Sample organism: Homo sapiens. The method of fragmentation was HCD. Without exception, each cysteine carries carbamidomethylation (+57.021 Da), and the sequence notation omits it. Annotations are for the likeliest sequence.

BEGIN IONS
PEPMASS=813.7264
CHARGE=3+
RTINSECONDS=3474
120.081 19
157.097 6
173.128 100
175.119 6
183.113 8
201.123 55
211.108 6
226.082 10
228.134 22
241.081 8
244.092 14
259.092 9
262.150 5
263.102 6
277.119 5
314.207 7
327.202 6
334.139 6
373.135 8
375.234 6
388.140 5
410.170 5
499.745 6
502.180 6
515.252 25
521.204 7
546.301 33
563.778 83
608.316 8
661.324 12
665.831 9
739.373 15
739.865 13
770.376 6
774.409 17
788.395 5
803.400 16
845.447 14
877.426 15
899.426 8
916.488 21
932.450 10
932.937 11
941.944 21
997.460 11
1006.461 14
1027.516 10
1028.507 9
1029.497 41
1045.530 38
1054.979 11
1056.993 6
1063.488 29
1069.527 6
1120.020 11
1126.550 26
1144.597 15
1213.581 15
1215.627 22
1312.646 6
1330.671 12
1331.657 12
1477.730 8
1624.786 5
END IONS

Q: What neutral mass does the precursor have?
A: M = (m/z − 1.00728) × 3 = 2438.157 Da.

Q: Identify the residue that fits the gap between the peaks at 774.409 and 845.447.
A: The match is alanine (A): gap 71.038, residue mass 71.037.

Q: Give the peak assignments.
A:
173.128  a2
201.123  b2
1045.530  y9
546.301  y4
1063.488  y18++
1215.627  y11
228.134  IN internal
941.944  y16++
916.488  y8
120.081  imm(F)
774.409  y6
1144.597  y10
739.373  y13++
877.426  y15++
845.447  y7
1006.461  y17++
244.092  NE internal
661.324  y5
1330.671  y12
932.937  y16-H2O++
997.460  y17-H2O++
1054.979  y18-NH3++
1120.020  y19++
226.082  NE-H2O internal
1027.516  y9-H2O
1028.507  y9-NH3
665.831  y12++
259.092  EE internal
608.316  y11++
183.113  b2-H2O
1477.730  y13
373.135  NEE internal
241.081  EE-H2O internal
314.207  b3
502.180  NEEE internal
263.102  FD internal
334.139  FDA internal
1312.646  y12-H2O
410.170  FFD internal
277.119  EF internal
1624.786  y14

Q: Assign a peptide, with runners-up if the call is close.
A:
  SLINEEEFFDAVEAALDRQDK: 99%

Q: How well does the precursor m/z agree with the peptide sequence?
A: The expected m/z is 813.7273, making the error -1.1 ppm.

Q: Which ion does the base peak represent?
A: The m/z 173.128 peak is a2, meaning the first 2 residues (SL), charge 1+, minus CO.

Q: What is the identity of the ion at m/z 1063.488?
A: The identity of the m/z 1063.488 peak is y18++: the last 18 residues (NEEEFFDAVEAALDRQDK), charge 2+.